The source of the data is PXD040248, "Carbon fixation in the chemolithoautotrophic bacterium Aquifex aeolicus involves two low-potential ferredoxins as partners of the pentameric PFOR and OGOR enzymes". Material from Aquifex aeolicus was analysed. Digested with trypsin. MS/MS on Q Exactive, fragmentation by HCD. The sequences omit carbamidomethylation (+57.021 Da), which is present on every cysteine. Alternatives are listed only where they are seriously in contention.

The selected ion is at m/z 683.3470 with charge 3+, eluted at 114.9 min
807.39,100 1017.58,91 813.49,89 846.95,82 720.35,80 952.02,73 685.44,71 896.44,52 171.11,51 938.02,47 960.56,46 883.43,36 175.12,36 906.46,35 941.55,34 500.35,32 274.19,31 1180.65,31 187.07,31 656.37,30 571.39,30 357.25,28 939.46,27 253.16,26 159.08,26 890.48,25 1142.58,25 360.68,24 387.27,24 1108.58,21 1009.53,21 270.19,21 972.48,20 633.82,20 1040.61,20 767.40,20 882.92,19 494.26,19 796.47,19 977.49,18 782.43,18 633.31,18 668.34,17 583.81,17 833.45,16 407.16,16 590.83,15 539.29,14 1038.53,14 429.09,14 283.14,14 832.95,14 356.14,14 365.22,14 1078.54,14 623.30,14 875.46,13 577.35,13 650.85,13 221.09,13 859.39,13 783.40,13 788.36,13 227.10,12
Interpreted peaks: 171.11 is b2, 356.14 is int(PEE), 360.68 is y6²⁺, 365.22 is y3, 494.26 is y4, 623.30 is y5, 720.35 is y6, 807.39 is y7, 882.92 is y16²⁺, 883.43 is y16²⁺ 13C, 906.46 is y8, 939.46 is y17²⁺, 977.49 is y9, 1078.54 is y10, 1142.58 is b11
Match: VAIGGWKEETAVSPEEFAK
ID confidence: confident
Mass error: -3.4 ppm; Intensity explained: 26%; Bonds covered: 10 of 18; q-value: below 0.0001; Protein: 1-(5-phosphoribosyl)-5-[(5-phosphoribosylamino)methylideneamino] imidazole-4-carboxamide isomerase (hisA, O67328); Position in protein: 139-157; Precursor neutral mass: 2047.019 Da